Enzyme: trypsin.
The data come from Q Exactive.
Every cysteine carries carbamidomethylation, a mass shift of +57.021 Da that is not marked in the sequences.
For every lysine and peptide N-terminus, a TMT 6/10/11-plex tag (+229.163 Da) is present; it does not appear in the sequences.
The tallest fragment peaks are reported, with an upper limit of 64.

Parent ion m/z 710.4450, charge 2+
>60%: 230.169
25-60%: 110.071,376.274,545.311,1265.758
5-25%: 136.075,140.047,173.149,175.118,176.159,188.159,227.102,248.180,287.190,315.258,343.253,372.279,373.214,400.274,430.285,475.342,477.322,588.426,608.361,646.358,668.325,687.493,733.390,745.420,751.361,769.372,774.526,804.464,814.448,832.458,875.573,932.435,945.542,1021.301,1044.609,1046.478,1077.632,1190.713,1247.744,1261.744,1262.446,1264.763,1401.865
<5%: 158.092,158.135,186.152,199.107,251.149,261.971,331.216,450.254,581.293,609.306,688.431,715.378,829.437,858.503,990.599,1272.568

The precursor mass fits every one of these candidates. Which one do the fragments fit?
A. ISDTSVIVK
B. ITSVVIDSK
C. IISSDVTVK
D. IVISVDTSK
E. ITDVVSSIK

Select A (ISDTSVIVK). Series b and y, matched ions: 16 for A, 4 for B, 7 for C, 4 for D and 4 for E.

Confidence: 99%
What each peak is:
mz,ion
230.169,whole tag
376.274,y1
545.311,b3
832.458,b6
945.542,b7
475.342,y2
343.253,b1
875.573,y6
1077.632,y8
588.426,y3
315.258,a1
733.390,b5
1044.609,b8
774.526,y5
646.358,b4
804.464,a6
814.448,b6-H2O
687.493,y4
430.285,b2
990.599,y7
715.378,b5-H2O